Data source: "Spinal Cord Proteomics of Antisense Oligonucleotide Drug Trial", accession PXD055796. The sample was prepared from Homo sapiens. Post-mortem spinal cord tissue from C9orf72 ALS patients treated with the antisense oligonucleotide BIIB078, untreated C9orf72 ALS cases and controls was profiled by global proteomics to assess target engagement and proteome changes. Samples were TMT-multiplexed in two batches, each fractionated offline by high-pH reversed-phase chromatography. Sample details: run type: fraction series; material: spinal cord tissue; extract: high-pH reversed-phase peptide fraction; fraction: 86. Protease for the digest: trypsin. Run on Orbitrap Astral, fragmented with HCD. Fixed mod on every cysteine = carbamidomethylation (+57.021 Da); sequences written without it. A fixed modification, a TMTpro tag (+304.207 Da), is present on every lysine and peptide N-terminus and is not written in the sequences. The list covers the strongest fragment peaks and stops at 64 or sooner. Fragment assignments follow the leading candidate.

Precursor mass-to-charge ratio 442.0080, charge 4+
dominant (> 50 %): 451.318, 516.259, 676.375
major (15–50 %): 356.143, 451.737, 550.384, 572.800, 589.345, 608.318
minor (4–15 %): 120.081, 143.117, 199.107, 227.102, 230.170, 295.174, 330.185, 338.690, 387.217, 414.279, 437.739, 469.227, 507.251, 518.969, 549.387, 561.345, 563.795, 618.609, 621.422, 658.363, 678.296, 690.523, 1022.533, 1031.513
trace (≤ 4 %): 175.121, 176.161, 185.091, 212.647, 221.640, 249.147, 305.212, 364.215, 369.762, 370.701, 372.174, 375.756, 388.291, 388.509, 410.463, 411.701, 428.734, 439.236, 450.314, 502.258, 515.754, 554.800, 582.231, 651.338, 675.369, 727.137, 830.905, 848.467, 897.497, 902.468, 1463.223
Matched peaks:
* 451.318 = y1
* 550.384 = y2
* 621.422 = y3
* 221.640 = b1 2+
* 589.345 = b2
* 295.174 = b2 2+
* 676.375 = b3
* 338.690 = b3 2+
* 387.217 = b4 2+
* 902.468 = b5
* 451.737 = b5 2+
* 1031.513 = b6
* 516.259 = b6 2+
* 572.800 = b7 2+
* 608.318 = b8 2+
* 658.363 = b3-H2O
* 507.251 = b6-H2O 2+
* 563.795 = b7-H2O 2+
* 414.279 = a1
* 561.345 = a2
* 185.091 = int. SP
* 199.107 = int. PE-CO
* 227.102 = int. PE
* 356.143 = int. PEE
* 372.174 = int. EEI
* 469.227 = int. PEEI
* 120.081 = F immonium
* 305.212 = cleaved tag
Best candidate: HFSPEEIAVK
Estimated probability: 99%
Formula: C69[13C]14H131N15[15N]4O22; Monoisotopic mass: 1764.0067 Da; Precursor error: -2.2 ppm; Bond coverage: 9 of 9; Protein's organism: Homo sapiens